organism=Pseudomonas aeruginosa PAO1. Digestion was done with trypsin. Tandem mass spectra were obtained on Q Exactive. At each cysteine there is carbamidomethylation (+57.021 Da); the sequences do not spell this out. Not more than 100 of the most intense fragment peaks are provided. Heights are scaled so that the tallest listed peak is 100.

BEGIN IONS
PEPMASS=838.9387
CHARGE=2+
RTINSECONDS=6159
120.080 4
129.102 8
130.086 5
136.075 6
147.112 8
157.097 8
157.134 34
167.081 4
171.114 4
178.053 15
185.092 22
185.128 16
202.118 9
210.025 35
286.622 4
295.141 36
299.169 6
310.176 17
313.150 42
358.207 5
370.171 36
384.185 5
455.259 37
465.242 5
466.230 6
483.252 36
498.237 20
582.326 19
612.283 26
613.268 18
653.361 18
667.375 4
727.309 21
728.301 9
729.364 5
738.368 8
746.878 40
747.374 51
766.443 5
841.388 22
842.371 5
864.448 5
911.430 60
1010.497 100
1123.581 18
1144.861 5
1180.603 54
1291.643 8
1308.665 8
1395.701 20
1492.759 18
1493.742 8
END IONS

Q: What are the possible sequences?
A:
1. ALPSQGIVALDNGMYK (0.99)

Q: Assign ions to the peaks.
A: 1010.50 -> y9; 911.43 -> y8; 1180.60 -> y11; 747.37 -> y14++ M+1; 313.15 -> internal-PSQ; 746.88 -> y14++; 370.17 -> internal-PSQG; 295.14 -> internal-PSQ-H2O; 157.13 -> a2; 612.28 -> y5; 185.09 -> internal-PS; 727.31 -> y6; 498.24 -> y4; 1395.70 -> y13; 582.33 -> internal-PSQGIV; 1492.76 -> y14; 1123.58 -> y10; 310.18 -> y2; 185.13 -> b2; 1308.67 -> y12; 157.10 -> internal-PS-CO; 738.37 -> y14-NH3++; 147.11 -> y1; 129.10 -> y1-H2O; 1291.64 -> y12-NH3; 136.08 -> imm(Y); 299.17 -> internal-QGI; 766.44 -> b8; 130.09 -> y1-NH3; 667.38 -> b7; 167.08 -> internal-PS-H2O; 171.11 -> internal-GI

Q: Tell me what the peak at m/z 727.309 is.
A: The ion y6 accounts for m/z 727.309: the last 6 residues (DNGMYK), charge 1+.

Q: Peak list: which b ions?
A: b2, b7 and b8.